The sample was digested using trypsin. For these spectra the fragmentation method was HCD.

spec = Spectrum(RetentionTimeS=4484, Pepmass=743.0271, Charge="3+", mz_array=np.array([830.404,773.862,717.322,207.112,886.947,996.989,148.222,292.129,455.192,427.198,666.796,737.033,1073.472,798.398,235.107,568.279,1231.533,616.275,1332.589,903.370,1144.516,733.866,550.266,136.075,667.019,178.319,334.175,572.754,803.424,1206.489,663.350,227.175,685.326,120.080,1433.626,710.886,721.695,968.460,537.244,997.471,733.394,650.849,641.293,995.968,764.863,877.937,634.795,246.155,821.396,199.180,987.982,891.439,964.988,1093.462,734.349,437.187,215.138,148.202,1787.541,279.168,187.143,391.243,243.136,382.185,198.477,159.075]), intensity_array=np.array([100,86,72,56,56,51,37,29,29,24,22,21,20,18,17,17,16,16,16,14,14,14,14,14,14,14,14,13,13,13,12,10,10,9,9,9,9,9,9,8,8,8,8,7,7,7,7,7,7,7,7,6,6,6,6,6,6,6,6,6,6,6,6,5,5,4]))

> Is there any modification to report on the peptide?
Yes. Mods: oxidation on M14.

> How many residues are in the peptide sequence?
Its length is 20 residues.

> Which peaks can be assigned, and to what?
y2 +AR = 246.155; y5 +HEE = 641.293; y7 +M(+15.99)D = 903.370; y9 +GI = 1073.472; y9²⁺ = 537.244; y10 +A = 1144.516; y10²⁺ = 572.754; y11 +S = 1231.533; y11²⁺ = 616.275; y12 +T = 1332.589; y12²⁺ = 666.796; y13 +T = 1433.626; y13²⁺ = 717.322; y14²⁺ +L = 773.862; y15²⁺ +I = 830.404; y16²⁺ +I = 886.947; y17²⁺ +Y = 968.460; y18²⁺ +G = 996.989; b2 +SF = 235.107; b3 +G = 292.129; b4 +Y = 455.192; b5 +I = 568.279; y12-CH4SO²⁺ = 634.795; y13-CH4SO²⁺ = 685.326; y14-H2O²⁺ = 764.863; y15-H2O²⁺ = 821.396; y16-H2O²⁺ = 877.937; y18-CH4SO²⁺ = 964.988; y18-H2O²⁺ = 987.982; b4-H2O = 437.187; b5-H2O = 550.266; b6-H2O = 663.350; a2 = 207.112; a4 = 427.198; precursor-CH4SO³⁺ = 721.695; precursor-H2O³⁺ = 737.033; int(SA) = 159.075; int(LT-CO) = 187.143; int(II-CO) = 199.180; int(LT) = 215.138; int(II) = 227.175; int(GYI) = 334.175; Imm-F = 120.080; Imm-Y = 136.075

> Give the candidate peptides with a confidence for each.
SFGYIILTTSAGIM(+15.99)DHEEAR
Certainty: 0.99

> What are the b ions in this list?
b2, b3, b4 and b5.